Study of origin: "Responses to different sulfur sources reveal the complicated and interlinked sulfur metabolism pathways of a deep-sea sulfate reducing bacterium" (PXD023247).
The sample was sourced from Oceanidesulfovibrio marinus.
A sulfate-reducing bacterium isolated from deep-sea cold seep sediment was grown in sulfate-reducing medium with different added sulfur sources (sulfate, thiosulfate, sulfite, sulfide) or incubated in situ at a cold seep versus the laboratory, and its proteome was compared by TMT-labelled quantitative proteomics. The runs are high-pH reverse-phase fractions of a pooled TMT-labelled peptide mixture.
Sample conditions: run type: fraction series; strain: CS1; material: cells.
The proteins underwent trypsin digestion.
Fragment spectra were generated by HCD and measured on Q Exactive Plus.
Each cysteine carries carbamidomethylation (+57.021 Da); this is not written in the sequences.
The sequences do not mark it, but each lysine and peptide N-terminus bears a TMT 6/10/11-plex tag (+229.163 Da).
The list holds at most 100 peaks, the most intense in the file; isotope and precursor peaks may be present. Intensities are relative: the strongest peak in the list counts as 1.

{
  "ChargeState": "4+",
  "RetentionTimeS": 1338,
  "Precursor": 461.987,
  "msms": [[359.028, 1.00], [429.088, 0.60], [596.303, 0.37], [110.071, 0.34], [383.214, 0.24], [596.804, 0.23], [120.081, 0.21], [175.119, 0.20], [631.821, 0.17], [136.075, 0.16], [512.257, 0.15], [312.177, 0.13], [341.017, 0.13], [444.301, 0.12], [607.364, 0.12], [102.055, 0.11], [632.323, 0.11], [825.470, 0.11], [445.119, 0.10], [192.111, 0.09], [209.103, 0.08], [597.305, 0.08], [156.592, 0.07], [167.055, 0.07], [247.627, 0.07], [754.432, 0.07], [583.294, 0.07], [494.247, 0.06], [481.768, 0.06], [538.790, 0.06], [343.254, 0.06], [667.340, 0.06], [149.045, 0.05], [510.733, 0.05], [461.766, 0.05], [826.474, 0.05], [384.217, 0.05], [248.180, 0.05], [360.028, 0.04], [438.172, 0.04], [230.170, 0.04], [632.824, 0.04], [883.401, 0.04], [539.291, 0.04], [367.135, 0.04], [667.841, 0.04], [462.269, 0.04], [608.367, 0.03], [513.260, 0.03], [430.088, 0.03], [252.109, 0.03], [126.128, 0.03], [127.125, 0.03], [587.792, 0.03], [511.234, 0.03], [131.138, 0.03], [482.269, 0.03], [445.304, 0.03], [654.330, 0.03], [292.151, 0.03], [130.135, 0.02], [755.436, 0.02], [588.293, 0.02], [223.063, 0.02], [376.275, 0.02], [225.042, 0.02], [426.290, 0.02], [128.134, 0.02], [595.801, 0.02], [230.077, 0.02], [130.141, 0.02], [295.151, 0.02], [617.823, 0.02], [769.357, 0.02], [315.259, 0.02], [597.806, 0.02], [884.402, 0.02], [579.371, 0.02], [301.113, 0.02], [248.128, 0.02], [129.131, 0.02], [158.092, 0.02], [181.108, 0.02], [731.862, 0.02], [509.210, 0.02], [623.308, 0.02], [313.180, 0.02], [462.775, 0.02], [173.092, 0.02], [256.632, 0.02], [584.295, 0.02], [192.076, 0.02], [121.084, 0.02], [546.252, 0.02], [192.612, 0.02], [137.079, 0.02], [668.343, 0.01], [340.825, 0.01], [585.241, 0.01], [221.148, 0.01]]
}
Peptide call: ITYFAHNDAAEAHR
Confidence: 99%
Molecular formula: C79[13C]4H122N23[15N]O24
Theoretical neutral mass: 1843.9168 Da
Protein match: Pyridoxal phosphate-dependent aminotransferase family protein (DQK91_13205, A0A6P1ZG08)
Residues: 150-163
Organism: Oceanidesulfovibrio marinus
Observed mass: 1843.919 Da
Residues whose order the peaks leave open: none
Assignments:
| m/z | ion |
|---|---|
| 175.12 | y1 |
| 312.18 | y2 |
| 156.59 | y2++ |
| 383.21 | y3 |
| 192.11 | y3++ |
| 512.26 | y4 |
| 256.63 | y4++ |
| 583.29 | y5 |
| 292.15 | y5++ |
| 654.33 | y6 |
| 769.36 | y7 |
| 883.40 | y8 |
| 510.73 | y9++ |
| 340.83 | y9+++ |
| 546.25 | y10++ |
| 343.25 | b1 |
| 444.30 | b2 |
| 607.36 | b3 |
| 754.43 | b4 |
| 825.47 | b5 |
| 481.77 | b6++ |
| 538.79 | b7++ |
| 596.30 | b8++ |
| 631.82 | b9++ |
| 667.34 | b10++ |
| 731.86 | b11++ |
| 158.09 | y1-NH3 |
| 295.15 | y2-NH3 |
| 494.25 | y4-H2O |
| 247.63 | y4-H2O++ |
| 426.29 | b2-H2O |
| 587.79 | b8-NH3++ |
| 623.31 | b9-NH3++ |
| 315.26 | a1 |
| 579.37 | a3 |
| 181.11 | int AH-CO |
| 209.10 | int AH |
| 230.08 | int ND |
| 252.11 | int HN |
| 301.11 | int NDA |
| 367.14 | int HND |
| 438.17 | int AHND |
| 102.06 | imm E |
| 110.07 | imm H |
| 120.08 | imm F |
| 136.08 | imm Y |
| 230.17 | tag ion |
| 126.13 | tag reporter |
| 127.13 | tag reporter |
| 128.13 | tag reporter |
| 129.13 | tag reporter |
| 130.14 | tag reporter |
| 130.14 | tag reporter |
| 131.14 | tag reporter |
| 121.08 | imm F isotope |
| 137.08 | imm Y isotope |
| 192.61 | y3++ isotope |
| 248.13 | y4-H2O++ isotope |
| 313.18 | y2 isotope |
| 384.22 | y3 isotope |
| 445.30 | b2 isotope |
| 482.27 | b6++ isotope |
| 511.23 | y9++ isotope |
| 513.26 | y4 isotope |
| 539.29 | b7++ isotope |
| 584.30 | y5 isotope |
| 588.29 | b8-NH3++ isotope |
| 596.80 | b8++ isotope |
| 597.31 | b8++ 2nd isotope |
| 597.81 | b8++ 3rd isotope |
| 608.37 | b3 isotope |
| 632.32 | b9++ isotope |
| 632.82 | b9++ 2nd isotope |
| 667.84 | b10++ isotope |
| 668.34 | b10++ 2nd isotope |
| 755.44 | b4 isotope |
| 826.47 | b5 isotope |
| 884.40 | y8 isotope |